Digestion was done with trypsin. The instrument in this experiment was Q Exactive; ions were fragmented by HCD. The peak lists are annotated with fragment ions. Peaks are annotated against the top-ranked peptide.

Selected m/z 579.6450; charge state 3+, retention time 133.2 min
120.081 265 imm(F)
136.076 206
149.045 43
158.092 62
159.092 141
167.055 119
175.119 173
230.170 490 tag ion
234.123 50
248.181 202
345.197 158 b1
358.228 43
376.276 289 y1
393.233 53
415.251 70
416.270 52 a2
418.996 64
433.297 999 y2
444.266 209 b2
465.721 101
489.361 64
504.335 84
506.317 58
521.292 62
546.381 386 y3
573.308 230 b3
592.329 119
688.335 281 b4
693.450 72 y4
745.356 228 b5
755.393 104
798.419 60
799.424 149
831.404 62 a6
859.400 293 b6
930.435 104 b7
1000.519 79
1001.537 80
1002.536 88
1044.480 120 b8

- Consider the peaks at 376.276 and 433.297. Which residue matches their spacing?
  That is a gap of 57.021, so it matches glycine (G) (residue mass 57.021).

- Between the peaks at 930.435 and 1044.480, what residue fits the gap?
  They sit 114.045 apart, and that matches asparagine (N) (residue mass 114.043).

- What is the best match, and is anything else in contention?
  1. (tmt)-DVEDGNANFLGK(tmt) (confident)

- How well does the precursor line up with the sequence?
  Theory gives m/z 579.6455; the error is then -0.9 ppm.